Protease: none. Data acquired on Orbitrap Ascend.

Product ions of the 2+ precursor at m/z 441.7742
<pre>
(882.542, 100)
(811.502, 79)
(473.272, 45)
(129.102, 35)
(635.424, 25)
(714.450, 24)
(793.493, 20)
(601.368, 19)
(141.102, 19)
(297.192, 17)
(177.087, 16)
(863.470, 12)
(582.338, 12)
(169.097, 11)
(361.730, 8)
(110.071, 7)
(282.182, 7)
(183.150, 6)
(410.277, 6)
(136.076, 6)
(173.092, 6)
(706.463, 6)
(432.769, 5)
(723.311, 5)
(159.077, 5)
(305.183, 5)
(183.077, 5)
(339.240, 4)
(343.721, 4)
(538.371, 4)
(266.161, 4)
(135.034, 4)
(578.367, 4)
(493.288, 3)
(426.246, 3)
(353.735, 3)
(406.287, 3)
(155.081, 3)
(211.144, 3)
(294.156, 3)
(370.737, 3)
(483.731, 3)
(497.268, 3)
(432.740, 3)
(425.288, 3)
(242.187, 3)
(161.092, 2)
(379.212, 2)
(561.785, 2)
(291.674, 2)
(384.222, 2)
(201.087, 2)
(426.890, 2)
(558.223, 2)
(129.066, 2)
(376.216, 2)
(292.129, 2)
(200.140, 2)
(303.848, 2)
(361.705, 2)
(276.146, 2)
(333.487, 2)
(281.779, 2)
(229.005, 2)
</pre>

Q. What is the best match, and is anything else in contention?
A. APLKPAKSA (very high, 99%)

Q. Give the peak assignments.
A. a2 (141.102) | y2-H2O (159.077) | b2 (169.097) | y2 (177.087) | PL-CO internal (183.150) | AK internal (200.140) | PL internal (211.144) | LK internal (242.187) | b3 (282.182) | KPA internal (297.192) | y3 (305.183) | PLK internal (339.240) | b7++ (353.735) | y4 (376.216) | PAKS internal (384.222) | b4 (410.277) | KPAK internal (425.288) | precursor-H2O++ (432.769) | y5 (473.272) | b6 (578.367) | y6 (601.368) | PLKPAK internal (635.424) | b7 (706.463) | y7 (714.450) | b8 (793.493) | y8 (811.502) | precursor (882.542)

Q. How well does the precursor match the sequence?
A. m/z calculated: 441.7740. Resulting error: +0.4 ppm.

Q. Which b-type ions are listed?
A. b2, b3, b4, b6, b7 and b8.

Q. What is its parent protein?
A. Insulin-like growth factor 1 (IGF1, P05019), residues 110 to 118.

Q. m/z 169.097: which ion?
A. The identity of the m/z 169.097 peak is b2: the first 2 residues (AP), charge 1+.